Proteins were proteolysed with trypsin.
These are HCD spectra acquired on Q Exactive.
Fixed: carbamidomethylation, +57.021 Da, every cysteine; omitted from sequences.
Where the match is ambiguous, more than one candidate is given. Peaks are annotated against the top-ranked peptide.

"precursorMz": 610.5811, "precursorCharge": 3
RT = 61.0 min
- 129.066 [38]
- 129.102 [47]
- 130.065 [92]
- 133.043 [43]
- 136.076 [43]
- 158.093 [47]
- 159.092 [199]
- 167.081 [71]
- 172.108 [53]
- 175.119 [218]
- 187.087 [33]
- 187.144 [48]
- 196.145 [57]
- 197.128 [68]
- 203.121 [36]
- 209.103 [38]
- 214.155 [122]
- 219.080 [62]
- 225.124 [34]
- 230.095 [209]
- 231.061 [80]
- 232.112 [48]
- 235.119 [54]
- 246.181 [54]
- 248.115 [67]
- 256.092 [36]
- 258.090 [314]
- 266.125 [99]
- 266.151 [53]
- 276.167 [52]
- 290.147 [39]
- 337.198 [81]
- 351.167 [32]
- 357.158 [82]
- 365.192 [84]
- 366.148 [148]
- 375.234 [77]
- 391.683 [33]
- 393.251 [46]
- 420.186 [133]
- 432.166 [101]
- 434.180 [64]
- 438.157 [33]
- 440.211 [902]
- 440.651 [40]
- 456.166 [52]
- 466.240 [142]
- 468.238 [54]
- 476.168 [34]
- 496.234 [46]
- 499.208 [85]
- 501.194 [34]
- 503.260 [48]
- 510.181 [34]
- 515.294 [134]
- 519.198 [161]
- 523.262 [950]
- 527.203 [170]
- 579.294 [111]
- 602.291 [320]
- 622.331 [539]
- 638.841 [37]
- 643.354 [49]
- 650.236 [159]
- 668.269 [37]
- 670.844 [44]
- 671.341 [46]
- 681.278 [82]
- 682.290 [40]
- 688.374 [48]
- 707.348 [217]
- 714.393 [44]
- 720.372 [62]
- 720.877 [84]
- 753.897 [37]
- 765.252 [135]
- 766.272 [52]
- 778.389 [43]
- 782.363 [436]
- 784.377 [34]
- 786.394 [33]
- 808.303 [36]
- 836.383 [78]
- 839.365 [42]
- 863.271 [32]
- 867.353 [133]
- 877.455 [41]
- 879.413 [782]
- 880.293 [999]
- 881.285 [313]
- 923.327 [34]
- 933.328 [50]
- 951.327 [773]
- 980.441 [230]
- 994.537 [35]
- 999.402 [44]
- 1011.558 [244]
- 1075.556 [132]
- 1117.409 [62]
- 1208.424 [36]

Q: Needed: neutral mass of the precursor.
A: M = (m/z − 1.00728) × 3 = 1828.721 Da.

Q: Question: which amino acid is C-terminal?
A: R, that is, arginine.

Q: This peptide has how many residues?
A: Length: 16 residues.

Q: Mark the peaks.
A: 175.119 y1, 466.240 y4, 523.262 y5, 622.331 y6, 782.363 y7, 391.683 y7++, 879.413 y8, 440.211 y8++, 432.166 b3, 519.198 b4, 650.236 b5, 880.293 b7, 440.651 b7++, 951.327 b8, 476.168 b8++, 1208.424 b10, 158.093 y1-NH3, 863.271 b7-NH3, 933.328 b8-H2O, 219.080 SM internal, 230.095 PC-CO internal, 231.061 DD internal, 258.090 PC internal, 357.158 PCV internal, 133.043 Imm-C(cam)

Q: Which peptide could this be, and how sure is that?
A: {"RCDSMDDAPCVGGSFR": 0.99}

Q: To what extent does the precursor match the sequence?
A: Computed m/z 610.5836, giving -4.2 ppm error.

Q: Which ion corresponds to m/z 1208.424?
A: What appears at m/z 1208.424 is b10, namely the first 10 residues (RCDSMDDAPC), charge 1+.